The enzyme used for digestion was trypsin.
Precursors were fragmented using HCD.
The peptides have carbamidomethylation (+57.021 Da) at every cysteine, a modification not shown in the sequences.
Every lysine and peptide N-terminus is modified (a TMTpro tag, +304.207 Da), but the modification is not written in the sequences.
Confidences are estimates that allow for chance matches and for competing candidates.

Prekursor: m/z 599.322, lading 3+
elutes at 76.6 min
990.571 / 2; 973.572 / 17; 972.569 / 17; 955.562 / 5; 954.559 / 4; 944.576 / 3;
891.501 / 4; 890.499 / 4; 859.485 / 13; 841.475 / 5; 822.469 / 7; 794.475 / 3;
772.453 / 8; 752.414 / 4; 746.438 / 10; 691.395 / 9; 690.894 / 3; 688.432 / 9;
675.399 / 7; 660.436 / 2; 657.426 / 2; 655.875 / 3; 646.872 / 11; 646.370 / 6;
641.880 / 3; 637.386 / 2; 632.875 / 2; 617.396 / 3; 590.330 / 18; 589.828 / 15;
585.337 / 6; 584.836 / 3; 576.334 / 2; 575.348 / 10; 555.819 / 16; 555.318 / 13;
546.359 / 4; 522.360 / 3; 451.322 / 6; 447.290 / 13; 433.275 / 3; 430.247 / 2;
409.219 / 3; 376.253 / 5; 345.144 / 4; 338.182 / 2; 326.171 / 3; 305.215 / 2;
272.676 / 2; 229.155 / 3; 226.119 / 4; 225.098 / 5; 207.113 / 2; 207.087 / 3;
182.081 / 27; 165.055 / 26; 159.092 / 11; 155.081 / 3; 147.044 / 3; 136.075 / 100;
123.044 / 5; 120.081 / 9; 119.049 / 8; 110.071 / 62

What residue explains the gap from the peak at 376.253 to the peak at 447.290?
Between the peaks lies a gap of 71.037, matching alanine (A), for which the residue mass is 71.037.

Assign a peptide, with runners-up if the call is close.
AAPLDSIHSLAAYY, probability 0.99

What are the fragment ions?
y1: 182.081
y2: 345.144
b1: 376.253
b2: 447.290
b4: 657.426
b5: 772.453
b6: 859.485
b7: 972.569
b8++: 555.318
b11++: 690.894
b6-H2O: 841.475
b7-H2O: 954.559
b9-H2O++: 589.828
b10-H2O++: 646.370
a7: 944.576
int. HS-H2O: 207.087
int. HS: 225.098
int. PLD: 326.171
int. SIH: 338.182
int. HSLA: 409.219
imm H: 110.071
imm Y: 136.075
tag ion: 305.215
b8++ M+1: 555.819
b9-H2O++ M+1: 590.330
b7-H2O M+1: 955.562
b7 M+1: 973.572